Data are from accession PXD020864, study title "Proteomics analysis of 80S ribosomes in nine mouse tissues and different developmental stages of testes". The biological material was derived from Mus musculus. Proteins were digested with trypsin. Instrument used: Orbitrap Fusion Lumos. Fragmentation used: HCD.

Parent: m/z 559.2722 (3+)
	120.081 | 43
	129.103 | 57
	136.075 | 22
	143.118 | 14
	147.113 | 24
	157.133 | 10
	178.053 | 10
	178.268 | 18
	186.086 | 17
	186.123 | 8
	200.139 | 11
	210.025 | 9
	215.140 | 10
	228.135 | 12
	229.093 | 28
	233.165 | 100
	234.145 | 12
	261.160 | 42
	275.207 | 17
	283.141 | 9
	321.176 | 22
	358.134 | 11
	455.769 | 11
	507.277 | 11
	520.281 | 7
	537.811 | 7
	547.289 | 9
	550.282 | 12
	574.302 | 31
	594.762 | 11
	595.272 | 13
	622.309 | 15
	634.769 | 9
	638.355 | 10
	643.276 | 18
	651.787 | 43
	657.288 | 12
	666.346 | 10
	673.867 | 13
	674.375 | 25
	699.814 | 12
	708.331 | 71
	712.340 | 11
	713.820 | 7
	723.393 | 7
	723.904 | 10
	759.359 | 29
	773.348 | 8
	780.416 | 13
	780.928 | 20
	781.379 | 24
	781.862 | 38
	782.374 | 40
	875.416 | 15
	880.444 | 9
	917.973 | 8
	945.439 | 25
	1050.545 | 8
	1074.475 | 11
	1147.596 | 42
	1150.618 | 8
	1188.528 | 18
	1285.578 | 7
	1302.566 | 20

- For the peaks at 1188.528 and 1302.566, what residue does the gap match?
  The spacing of 114.038 matches asparagine (N), whose residue mass is 114.043.

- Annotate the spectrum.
  147.113 [y1], 234.145 [y2], 321.176 [y3], 507.277 [y5], 622.309 [y6], 759.359 [y7], 945.439 [y8], 1074.475 [y9], 1188.528 [y10], 594.762 [y10 2+], 1302.566 [y11], 651.787 [y11 2+], 708.331 [y12 2+], 781.862 [y13 2+], 261.160 [b2], 129.103 [y1-H2O], 643.276 [y11-NH3 2+], 699.814 [y12-NH3 2+], 773.348 [y13-NH3 2+], 233.165 [a2], 200.139 [internal IN-CO], 228.135 [internal IN], 229.093 [internal NN], 358.134 [internal NNE], 120.081 [immonium F]

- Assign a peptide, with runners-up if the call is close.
  IFINNEWHDSVSSK
Confidence: near certain